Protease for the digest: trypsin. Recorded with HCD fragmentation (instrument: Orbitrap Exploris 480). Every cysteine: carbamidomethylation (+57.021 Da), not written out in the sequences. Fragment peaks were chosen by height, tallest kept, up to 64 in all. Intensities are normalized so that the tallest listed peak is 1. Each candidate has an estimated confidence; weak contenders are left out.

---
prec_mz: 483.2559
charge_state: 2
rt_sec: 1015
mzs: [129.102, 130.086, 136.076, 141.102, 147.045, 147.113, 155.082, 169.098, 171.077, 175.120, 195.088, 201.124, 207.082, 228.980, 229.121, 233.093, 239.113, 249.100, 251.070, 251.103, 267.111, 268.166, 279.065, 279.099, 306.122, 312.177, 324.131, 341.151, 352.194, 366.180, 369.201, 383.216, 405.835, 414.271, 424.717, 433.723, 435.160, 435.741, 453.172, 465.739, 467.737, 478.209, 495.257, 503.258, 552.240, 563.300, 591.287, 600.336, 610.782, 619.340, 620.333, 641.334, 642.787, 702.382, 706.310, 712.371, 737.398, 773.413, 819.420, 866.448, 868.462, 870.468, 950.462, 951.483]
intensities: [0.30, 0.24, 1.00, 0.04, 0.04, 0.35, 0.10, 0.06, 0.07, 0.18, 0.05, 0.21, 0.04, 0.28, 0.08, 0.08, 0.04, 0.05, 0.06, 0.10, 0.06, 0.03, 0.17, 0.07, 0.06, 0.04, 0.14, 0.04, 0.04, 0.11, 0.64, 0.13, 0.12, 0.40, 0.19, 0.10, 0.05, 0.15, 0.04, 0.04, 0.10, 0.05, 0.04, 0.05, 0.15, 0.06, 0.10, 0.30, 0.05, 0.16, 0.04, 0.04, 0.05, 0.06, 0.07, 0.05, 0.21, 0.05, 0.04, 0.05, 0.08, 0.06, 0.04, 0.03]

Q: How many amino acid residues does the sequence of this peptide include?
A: Peptide length = 9 residues.

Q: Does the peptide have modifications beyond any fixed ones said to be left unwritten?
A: None to report.

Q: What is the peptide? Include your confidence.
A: VEHGEPGLK
Conf.: 99%
Close rivals: -

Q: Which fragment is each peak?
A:
369.201	y7(2+)
414.271	y4
147.113	y1
129.102	y1-H2O
600.336	y6
130.086	y1-NH3
201.124	a2
737.398	y7
424.717	y8-H2O(2+)
552.240	b5
324.131	EHG internal
366.180	b3
433.723	y8(2+)
229.121	b2
706.310	b7
306.122	EHG-H2O internal
866.448	y8
453.172	EHGE internal
268.166	PGL internal

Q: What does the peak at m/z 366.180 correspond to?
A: mz=366.180; ion=b3; description=the first 3 residues (VEH), charge 1+

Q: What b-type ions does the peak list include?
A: b2, b3, b5 and b7.